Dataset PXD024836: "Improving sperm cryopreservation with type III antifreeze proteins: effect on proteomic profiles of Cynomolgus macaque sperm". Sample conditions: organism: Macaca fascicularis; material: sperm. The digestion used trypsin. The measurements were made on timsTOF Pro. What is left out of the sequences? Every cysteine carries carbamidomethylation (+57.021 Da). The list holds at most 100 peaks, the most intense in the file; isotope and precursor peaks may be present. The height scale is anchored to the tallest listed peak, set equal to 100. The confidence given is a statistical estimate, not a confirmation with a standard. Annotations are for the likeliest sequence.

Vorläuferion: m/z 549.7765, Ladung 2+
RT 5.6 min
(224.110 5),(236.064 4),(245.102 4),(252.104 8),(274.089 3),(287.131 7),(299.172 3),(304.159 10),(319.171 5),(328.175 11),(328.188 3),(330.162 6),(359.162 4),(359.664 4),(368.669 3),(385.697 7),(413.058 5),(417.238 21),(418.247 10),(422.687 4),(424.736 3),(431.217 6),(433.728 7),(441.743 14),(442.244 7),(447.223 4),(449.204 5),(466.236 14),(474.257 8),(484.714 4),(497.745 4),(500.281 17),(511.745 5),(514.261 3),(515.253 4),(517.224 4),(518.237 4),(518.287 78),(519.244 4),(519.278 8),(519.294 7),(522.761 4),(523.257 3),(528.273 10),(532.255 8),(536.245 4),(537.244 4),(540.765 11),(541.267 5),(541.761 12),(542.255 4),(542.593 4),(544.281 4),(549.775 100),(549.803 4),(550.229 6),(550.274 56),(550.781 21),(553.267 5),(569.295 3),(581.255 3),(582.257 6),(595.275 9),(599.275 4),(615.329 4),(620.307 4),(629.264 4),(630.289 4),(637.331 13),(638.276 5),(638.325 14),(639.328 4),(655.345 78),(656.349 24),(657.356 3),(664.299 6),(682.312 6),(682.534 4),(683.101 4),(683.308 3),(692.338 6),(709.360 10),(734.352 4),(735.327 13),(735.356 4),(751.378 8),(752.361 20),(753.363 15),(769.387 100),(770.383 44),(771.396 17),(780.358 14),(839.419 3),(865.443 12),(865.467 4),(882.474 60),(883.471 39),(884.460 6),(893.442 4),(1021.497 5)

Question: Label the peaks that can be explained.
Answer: y2-17 at 287.131 | y2 at 304.159 | y5-18^2 at 319.171 | y5^2 at 328.175 | b3 at 330.162 | y3 at 417.238 | y7^2 at 441.743 | y7^2 iso1 at 442.244 | INHT internal at 466.236 | y8-17^2 at 497.745 | y4-18 at 500.281 | y4 at 518.287 | y4 iso1 at 519.294 | precursor-18^2 at 540.765 | precursor-18^2 iso1 at 541.267 | precursor^2 at 549.775 | precursor^2 iso1 at 550.274 | precursor^2 iso2 at 550.781 | a5 at 553.267 | b5 at 581.255 | y5-18 at 637.331 | y5-17 at 638.325 | y5-17 iso1 at 639.328 | y5 at 655.345 | y5 iso1 at 656.349 | y5 iso2 at 657.356 | b6-18 at 664.299 | b6 at 682.312 | y6-18 at 751.378 | y6-17 at 752.361 | y6-17 iso1 at 753.363 | y6 at 769.387 | y7-17 at 865.443 | y7 at 882.474 | y7 iso1 at 883.471

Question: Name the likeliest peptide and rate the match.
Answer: SEINHTIER (0.99)

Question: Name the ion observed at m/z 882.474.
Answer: m/z 882.474 is y7: the last 7 residues (INHTIER), charge 1+.

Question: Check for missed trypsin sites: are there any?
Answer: No.

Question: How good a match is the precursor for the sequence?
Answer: Taking 549.7805 as the calculated m/z, the error equals -7.4 ppm.

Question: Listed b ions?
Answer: b3, b5 and b6.